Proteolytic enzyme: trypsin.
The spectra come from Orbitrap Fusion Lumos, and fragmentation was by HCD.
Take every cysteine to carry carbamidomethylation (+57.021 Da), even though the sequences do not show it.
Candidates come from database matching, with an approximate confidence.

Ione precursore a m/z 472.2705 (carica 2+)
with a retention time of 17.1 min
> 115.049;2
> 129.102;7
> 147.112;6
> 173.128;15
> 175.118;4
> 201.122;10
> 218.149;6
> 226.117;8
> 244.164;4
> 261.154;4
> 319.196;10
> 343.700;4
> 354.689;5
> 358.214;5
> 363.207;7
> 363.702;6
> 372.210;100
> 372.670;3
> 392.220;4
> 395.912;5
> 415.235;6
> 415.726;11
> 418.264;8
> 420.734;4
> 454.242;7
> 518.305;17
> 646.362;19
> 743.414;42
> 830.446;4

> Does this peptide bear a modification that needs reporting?
Yes. To be listed: a diglycine remnant of ubiquitin on K6.

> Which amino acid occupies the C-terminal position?
R, arginine.

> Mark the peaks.
175.118 (y1 +R), 518.305 (y3 +TK[GG]), 646.362 (y4 +Q), 743.414 (y5 +P), 372.210 (y5²⁺), 830.446 (y6 +S), 415.726 (y6²⁺), 201.122 (b2 +LS), 363.207 (y5-H2O²⁺), 173.128 (a2), 226.117 (internal-PQ)

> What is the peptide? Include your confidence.
LSPQTK[GG]R (98%)